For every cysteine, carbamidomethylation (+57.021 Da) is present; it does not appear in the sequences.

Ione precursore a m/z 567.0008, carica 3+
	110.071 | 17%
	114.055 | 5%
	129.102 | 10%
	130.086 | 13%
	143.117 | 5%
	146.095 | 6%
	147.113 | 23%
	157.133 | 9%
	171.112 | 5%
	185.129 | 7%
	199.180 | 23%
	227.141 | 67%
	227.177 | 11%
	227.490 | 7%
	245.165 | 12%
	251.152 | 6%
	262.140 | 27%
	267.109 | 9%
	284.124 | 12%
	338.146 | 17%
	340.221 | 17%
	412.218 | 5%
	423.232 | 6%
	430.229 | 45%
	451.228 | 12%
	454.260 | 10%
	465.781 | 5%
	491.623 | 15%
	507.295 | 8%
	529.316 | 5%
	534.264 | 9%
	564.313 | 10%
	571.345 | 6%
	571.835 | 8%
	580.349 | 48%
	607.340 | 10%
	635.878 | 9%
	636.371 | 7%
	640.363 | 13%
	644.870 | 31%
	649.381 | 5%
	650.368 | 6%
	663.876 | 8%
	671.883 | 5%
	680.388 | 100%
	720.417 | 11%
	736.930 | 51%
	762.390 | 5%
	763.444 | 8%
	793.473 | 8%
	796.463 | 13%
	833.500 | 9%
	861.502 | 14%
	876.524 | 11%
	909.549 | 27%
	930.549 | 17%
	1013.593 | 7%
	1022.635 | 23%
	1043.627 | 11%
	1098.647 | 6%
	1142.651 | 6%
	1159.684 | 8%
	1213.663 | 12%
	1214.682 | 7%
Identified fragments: 147.113 y(1); 262.140 y(2); 430.229 y(4); 640.363 y(6); 796.463 y(7); 909.549 y(8); 1022.635 y(9); 1159.684 y(10); 580.349 y(10)^2+; 644.870 y(11)^2+; 680.388 y(12)^2+; 736.930 y(13)^2+; 491.623 y(13)^3+; 793.473 y(14)^2+; 529.316 y(14)^3+; 114.055 b(1); 227.141 b(2); 340.221 b(3); 129.102 y(1)-18; 130.086 y(1)-17; 412.218 y(4)-18; 571.345 y(10)-18^2+; 571.835 y(10)-17^2+; 671.883 y(12)-17^2+; 157.133 internal LA-28; 185.129 internal LA; 199.180 internal LL-28; 227.177 internal LL; 251.152 internal HL; 267.109 internal EH; 284.124 internal PAD; 338.146 internal AEH; 451.228 internal LAEH; 110.071 immonium H
Likeliest peptide: [Acetyl]-ALLAEHLLRPLPADK - 99%
Elemental formula: C78H131N21O21 | Share of listed intensity explained: 74% | Bonds covered: 12 of 14 | Organism: Bos taurus | Observed mass: 1697.981 Da | Residues the ladder does not order: P10-L11, P12-A13

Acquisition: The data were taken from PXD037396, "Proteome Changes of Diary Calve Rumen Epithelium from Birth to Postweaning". The specimen is from Bos taurus. Conditions of this sample: strain: Holstein; material: rumen epithelium. Proteins were subjected to digestion with trypsin. The spectra come from Q Exactive HF, and fragmentation was by HCD.